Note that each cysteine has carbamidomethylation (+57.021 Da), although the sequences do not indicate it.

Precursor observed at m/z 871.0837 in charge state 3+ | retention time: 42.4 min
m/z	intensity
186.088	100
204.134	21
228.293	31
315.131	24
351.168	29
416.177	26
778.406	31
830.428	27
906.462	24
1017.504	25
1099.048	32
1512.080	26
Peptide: NAETYEIMKPEDVGQGATNLVM[+15.9949]GK (probable, 90%)
Mods: oxidation on M22
Chemical formula: C110H179N29O40S2
Calculated mass: 2610.2306 Da
Precursor mass error: -0.5 ppm
Cleavages seen: 8 of 23
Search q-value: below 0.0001
Source protein: 2-isopropylmalate synthase (leuA, B8H607)
Precursor neutral mass: 2610.229 Da
Assignments:
  186.088 b2
  204.134 y2
  315.131 b3
  351.168 y3
  416.177 b4
  778.406 y7
  830.428 y16 2+
  906.462 y9
  1017.504 y10-NH3

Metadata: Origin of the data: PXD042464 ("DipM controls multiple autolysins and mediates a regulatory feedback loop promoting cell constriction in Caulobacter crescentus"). The origin of the sample is Caulobacter vibrioides. Formaldehyde-crosslinked cells grown in M2G with xylose were lysed (French press, Triton X-100), anti-FLAG magnetic bead pull-down, on-bead trypsin digestion, C18 cleanup, LC-MS/MS on Q Exactive Plus. Sample details: strain: NA1000 derivative; material: cells; extract: anti-FLAG co-immunoprecipitation after formaldehyde crosslinking. For digestion, trypsin was used. Recorded with HCD fragmentation (instrument: Q Exactive Plus).